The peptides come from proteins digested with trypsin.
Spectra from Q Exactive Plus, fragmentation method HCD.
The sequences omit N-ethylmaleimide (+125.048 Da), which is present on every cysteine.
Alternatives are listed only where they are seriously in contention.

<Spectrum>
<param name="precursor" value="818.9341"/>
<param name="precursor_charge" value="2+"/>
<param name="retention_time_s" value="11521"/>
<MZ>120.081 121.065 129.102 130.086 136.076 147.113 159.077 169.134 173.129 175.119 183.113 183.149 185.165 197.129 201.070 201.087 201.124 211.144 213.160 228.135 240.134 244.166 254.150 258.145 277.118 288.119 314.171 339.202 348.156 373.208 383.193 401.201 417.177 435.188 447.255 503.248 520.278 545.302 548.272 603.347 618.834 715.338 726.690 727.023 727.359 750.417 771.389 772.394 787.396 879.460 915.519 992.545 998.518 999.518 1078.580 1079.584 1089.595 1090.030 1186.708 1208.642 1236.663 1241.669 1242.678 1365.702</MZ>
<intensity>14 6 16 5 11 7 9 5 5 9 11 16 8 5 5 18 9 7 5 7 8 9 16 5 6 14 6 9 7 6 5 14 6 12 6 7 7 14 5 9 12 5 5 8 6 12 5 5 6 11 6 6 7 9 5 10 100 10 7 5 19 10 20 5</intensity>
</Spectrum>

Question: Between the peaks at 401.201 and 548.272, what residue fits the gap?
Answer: The gap is 147.071, which matches phenylalanine (F), residue mass 147.068.

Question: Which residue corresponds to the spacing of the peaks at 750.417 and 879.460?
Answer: Peak-to-peak difference 129.043; matches glutamate (E), residue mass 129.043.

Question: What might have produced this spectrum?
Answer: {"LSAEFPLEFGVNSVK": 0.99}

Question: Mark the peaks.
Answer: y(1) (147.113), y(4) (447.255), y(6) (603.347), y(7) (750.417), y(8) (879.460), y(9) (992.545), y(10) (1089.595), y(10)++ (545.302), y(11) (1236.663), y(11)++ (618.834), y(12) (1365.702), b(2) (201.124), b(4) (401.201), b(5) (548.272), y(1)-H2O (129.102), y(1)-NH3 (130.086), b(2)-H2O (183.113), b(3)-H2O (254.150), b(4)-H2O (383.193), a(2) (173.129), a(3) (244.166), a(4) (373.208), a(5) (520.278), int. SA (159.077), int. PL-CO (183.149), int. AE (201.087), int. PL (211.144), int. EF (277.118), int. SAE (288.119), int. AEF (348.156), int. SAEF (435.188), imm(F) (120.081)